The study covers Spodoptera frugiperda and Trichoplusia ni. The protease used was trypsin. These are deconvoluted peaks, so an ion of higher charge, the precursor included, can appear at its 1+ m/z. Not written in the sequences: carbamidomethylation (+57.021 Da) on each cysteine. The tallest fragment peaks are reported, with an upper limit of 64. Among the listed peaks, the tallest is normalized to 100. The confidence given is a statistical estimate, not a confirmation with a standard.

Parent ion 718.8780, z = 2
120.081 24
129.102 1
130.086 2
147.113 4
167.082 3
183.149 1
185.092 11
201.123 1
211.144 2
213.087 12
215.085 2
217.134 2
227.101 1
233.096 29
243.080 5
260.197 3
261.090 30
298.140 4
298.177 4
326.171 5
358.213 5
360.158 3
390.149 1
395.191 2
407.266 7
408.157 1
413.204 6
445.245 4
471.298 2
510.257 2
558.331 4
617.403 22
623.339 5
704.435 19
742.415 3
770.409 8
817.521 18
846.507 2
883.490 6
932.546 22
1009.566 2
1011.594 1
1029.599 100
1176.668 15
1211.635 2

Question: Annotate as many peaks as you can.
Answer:
1029.60 y9
261.09 b2
233.10 a2
120.08 Imm-F
932.55 y8
617.40 y5
704.44 y6
817.52 y7
1176.67 y10
213.09 int. PD
185.09 int. SP
407.27 y3
413.20 int. PDIS
358.21 int. PIF
243.08 b2-H2O
326.17 int. PDI
623.34 int. PDISPI
445.25 int. SPIF
147.11 y1
298.18 int. ISP
167.08 int. SP-H2O
260.20 y2
360.16 int. FPD
510.26 int. PDISP
471.30 int. PIFI
211.14 int. PI
130.09 y1-NH3
129.10 y1-H2O
390.15 b3-H2O
183.15 int. PI-CO
201.12 int. IS
1011.59 y9-H2O
408.16 b3

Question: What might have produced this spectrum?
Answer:
1) EMFPDISPIFIK (confidence 0.99)

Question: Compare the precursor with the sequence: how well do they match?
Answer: The m/z calculates to 718.8783, so the error is -0.5 ppm.

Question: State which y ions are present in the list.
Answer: y1, y2, y3, y5, y6, y7, y8, y9 and y10.

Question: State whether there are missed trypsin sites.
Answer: No site was missed.